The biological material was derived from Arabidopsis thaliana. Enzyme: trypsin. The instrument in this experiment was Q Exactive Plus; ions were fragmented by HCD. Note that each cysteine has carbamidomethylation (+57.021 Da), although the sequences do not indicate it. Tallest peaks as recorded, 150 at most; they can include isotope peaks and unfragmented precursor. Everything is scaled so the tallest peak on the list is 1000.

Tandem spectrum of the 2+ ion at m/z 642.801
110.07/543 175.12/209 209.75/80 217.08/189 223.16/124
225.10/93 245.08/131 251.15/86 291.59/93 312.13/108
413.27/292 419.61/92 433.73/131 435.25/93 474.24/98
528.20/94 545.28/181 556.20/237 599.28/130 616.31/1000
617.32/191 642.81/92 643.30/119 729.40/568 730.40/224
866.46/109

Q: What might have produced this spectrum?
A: DESSHIAANGQR (prob. 99%)

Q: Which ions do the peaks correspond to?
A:
y1 +R: 175.12
y4 +NGQ: 474.24
y5 +A: 545.28
y6 +A: 616.31
y7 +I: 729.40
y8 +H: 866.46
y8^2+: 433.73
b2 +DE: 245.08
b5 +SSH: 556.20
y6-NH3: 599.28
a2: 217.08
int HI-CO: 223.16
int SH: 225.10
int HI: 251.15
imm H: 110.07
y6 13C: 617.32
y7 13C: 730.40